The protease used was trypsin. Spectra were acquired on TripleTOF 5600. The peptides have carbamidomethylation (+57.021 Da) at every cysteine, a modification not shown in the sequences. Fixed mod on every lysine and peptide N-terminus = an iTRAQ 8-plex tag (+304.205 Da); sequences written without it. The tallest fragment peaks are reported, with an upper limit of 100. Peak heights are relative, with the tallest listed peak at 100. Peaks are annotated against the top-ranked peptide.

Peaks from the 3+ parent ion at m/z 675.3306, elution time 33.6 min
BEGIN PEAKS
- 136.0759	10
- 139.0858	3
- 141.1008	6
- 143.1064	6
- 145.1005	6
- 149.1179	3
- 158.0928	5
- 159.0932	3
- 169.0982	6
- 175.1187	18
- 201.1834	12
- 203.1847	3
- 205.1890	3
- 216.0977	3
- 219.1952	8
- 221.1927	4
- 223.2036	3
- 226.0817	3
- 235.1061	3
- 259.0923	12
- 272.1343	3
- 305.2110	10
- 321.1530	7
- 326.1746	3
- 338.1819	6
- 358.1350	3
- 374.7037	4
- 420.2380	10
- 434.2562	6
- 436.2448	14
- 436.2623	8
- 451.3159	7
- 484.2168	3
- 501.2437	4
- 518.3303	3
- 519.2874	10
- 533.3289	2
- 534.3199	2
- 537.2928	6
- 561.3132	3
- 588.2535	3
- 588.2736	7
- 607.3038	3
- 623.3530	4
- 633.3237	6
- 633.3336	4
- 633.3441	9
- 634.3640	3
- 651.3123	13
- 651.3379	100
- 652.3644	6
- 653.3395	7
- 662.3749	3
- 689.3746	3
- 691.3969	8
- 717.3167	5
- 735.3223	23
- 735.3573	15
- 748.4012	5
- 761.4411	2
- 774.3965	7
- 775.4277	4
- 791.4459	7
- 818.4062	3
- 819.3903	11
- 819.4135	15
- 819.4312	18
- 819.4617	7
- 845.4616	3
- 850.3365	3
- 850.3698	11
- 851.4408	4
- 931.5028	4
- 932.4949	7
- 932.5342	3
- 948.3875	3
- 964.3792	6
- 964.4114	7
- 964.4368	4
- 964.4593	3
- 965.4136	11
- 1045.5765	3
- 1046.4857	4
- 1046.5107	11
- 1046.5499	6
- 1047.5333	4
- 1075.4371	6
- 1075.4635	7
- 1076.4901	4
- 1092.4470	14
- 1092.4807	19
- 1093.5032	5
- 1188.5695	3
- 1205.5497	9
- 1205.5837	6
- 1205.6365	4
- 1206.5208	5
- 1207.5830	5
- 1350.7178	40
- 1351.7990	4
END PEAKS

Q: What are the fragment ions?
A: 136.0759 Y immonium | 158.0928 y1-NH3 | 175.1187 y1 | 305.2110 whole tag | 321.1530 y2-NH3 | 338.1819 y2 | 358.1350 internal QND | 436.2448 b1 | 484.2168 y3-NH3 | 501.2437 y3 | 519.2874 b2-H2O | 537.2928 b2 | 588.2736 y4 | 623.3530 a3 | 633.3336 b3-H2O | 651.3379 b3 | 735.3573 y5 | 748.4012 b4 | 819.4312 b5 | 850.3698 y6 | 932.5342 b6 | 964.4114 y7 | 1075.4371 y8-NH3 | 1092.4807 y8 | 1205.5497 y9

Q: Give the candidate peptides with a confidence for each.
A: MTNPAIQNDFSYYR, secure, 99%

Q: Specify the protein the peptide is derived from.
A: CYFIP related Rac1 interactor B (CYRIB, A0ABI7WMQ5), residues 225 to 238.

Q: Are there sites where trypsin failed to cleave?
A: Count: 0.